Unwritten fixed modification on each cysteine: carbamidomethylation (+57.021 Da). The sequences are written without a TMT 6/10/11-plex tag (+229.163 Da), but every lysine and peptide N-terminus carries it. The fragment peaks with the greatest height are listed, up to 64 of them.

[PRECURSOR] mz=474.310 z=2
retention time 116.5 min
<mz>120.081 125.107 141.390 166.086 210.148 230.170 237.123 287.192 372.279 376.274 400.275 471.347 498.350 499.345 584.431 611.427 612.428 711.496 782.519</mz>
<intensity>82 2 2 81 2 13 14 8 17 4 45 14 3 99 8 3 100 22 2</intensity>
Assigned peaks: b_4 (612.428); b_3 (499.345); F immonium (120.081); y_1 (166.086); b_2 (400.275); b_5 (711.496); a_2 (372.279); a_3 (471.347); y_2 (237.123); whole tag (230.170); a_4 (584.431); b_1 (287.192)
Peptide: GLVLVAF (almost certain)
Modified residues: only the fixed ones | Chemical formula: C44[13C]4H79N8[15N]O10 | Calculated monoisotopic mass: 946.6054 Da | Intensity explained: 96% | Backbone bonds with an ion: 6 of 6 | Protein: Albumin (ALB, P49064) | Location: 45-51 | Measured neutral mass: 946.605 Da | Termini: one end was not made by the enzyme | Residues whose order the peaks leave open: none

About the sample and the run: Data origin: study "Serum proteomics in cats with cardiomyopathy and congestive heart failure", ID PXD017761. The sample material stems from Felis catus. Experimental condition: material: serum. The protease used was trypsin. The instrument used was Q Exactive.